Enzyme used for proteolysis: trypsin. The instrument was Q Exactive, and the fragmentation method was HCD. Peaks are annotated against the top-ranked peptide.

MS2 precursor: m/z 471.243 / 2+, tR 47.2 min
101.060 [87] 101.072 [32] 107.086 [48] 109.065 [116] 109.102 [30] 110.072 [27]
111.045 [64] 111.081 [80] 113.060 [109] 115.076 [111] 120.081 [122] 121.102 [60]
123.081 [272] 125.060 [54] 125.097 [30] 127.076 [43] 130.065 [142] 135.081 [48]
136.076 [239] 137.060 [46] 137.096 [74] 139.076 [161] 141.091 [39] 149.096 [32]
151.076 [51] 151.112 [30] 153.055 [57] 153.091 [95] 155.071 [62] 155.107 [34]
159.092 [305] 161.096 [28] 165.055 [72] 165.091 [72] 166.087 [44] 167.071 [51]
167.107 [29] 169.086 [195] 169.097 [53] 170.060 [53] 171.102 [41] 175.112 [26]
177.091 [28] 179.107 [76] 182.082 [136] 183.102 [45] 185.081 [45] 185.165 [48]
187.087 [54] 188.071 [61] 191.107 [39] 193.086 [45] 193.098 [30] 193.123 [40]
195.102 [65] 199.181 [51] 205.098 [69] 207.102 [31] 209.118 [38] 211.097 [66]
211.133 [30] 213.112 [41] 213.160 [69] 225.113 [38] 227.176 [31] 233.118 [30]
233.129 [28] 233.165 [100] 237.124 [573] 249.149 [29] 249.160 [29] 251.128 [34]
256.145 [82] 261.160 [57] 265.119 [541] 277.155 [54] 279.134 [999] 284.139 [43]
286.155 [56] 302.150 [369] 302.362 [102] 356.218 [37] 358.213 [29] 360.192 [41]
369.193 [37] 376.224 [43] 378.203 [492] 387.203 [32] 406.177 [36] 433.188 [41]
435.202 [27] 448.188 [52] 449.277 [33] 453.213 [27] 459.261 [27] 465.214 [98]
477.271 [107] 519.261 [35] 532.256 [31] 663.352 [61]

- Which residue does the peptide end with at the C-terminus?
  Tyrosine, symbol Y.

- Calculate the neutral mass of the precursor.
  Multiplying (m/z − 1.00728) by 2 gives a neutral mass of 940.471 Da.

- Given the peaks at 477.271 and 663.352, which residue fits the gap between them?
  The residue mass of tryptophan (W) is 186.079, which matches the gap of 186.081.

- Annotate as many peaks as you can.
  Imm-Y	136.076
Imm-W	159.092
y1	182.082
internal IV-CO	185.165
internal IV	213.160
a2	237.124
internal YI-CO	249.160
internal WP-CO	256.145
b2	265.119
internal YI	277.155
y2	279.134
internal WP	284.139
internal VW	286.155
b3-H2O	360.192
internal YIV	376.224
b3	378.203
a4	449.277
b4-H2O	459.261
y3	465.214
b4	477.271
b5	663.352

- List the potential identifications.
  1. TYIVWPY	95%

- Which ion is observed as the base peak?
  Ion: y2. m/z: 279.134. Corresponds to the last 2 residues (PY), charge 1+.

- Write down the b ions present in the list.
  b2, b3, b4 and b5.

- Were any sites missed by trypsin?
  No site was missed.

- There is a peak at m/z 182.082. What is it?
  Peak at m/z 182.082, assigned y1: the last residue (Y), charge 1+.